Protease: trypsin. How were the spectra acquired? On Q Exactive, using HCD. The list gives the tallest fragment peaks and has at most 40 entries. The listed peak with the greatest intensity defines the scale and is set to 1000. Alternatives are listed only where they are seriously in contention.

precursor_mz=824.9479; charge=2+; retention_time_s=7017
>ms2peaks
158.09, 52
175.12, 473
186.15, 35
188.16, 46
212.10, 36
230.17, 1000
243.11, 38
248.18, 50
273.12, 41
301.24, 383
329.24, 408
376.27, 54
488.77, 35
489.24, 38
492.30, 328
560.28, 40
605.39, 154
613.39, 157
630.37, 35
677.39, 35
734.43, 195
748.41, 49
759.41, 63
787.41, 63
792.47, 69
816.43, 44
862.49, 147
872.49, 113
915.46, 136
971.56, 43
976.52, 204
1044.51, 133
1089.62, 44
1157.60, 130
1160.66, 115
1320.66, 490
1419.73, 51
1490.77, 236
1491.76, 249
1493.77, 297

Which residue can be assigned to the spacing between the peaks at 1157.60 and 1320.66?
Measured gap 163.06 versus residue mass 163.06: a match to tyrosine (Y).

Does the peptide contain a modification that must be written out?
Yes, report a TMT 6/10/11-plex tag on the N-terminus.

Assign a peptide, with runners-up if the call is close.
(tmt)-VYLEQNLAAQDR
Probability correct: 99%
Alternatives: n/a

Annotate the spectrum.
158.09  y1-NH3
175.12  y1
230.17  whole tag
243.11  internal-QN
273.12  y2-NH3
301.24  a1
329.24  b1
489.24  y4
492.30  b2
560.28  y5
605.39  b3
734.43  b4
787.41  y7
816.43  precursor-NH3 2+
862.49  b5
915.46  y8
976.52  b6
1044.51  y9
1089.62  b7
1157.60  y10
1160.66  b8
1320.66  y11

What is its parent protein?
Tyrosine-protein phosphatase non-receptor type 23 (PTPN23, Q9H3S7), residues 614 to 625.

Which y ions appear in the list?
y1, y4, y5, y7, y8, y9, y10 and y11.

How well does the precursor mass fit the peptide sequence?
The m/z calculates to 824.9464, so the error is +1.8 ppm.

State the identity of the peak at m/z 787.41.
m/z 787.41 is labelled y7, which refers to the last 7 residues (NLAAQDR), charge 1+.